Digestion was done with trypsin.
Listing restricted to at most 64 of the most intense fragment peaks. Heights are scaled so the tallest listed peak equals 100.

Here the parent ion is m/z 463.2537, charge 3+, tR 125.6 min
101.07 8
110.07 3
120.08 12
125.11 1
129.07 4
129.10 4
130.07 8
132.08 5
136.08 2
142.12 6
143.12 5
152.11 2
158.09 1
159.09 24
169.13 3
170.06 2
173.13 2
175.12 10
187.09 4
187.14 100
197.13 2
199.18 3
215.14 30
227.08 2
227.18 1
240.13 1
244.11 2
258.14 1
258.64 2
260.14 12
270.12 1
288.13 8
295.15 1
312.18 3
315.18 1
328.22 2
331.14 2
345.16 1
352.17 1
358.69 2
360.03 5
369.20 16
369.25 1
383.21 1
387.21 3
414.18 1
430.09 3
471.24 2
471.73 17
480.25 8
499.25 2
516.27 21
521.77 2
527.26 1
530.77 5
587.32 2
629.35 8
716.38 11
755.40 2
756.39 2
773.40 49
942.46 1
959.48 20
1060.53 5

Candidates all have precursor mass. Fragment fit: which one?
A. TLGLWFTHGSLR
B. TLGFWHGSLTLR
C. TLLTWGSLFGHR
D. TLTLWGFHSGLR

C, that is, TLLTWGSLFGHR.

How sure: 99%
Peaks accounted for:
110.07 imm H
120.08 imm F
158.09 y1-NH3
159.09 imm W
175.12 y1
187.14 a2
197.13 b2-H2O
199.18 int(LL-CO)
215.14 b2
227.18 int(LL)
240.13 int(GSL-H2O)
244.11 int(WG)
258.14 int(GSL)
258.64 y4++
260.14 int(TW-CO)
270.12 int(TW-H2O)
288.13 int(TW)
295.15 y2-NH3
312.18 y2
315.18 y5++
328.22 b3
331.14 int(WGS)
345.16 int(TWG)
352.17 y3-NH3
358.69 y6++
369.20 y3
387.21 y7++
471.24 y8-H2O++
471.73 y8-NH3++
480.25 y8++
516.27 y4
521.77 y9-H2O++
530.77 y9++
587.32 y10++
629.35 y5
716.38 y6
755.40 y7-H2O
773.40 y7
942.46 y8-NH3
959.48 y8
1060.53 y9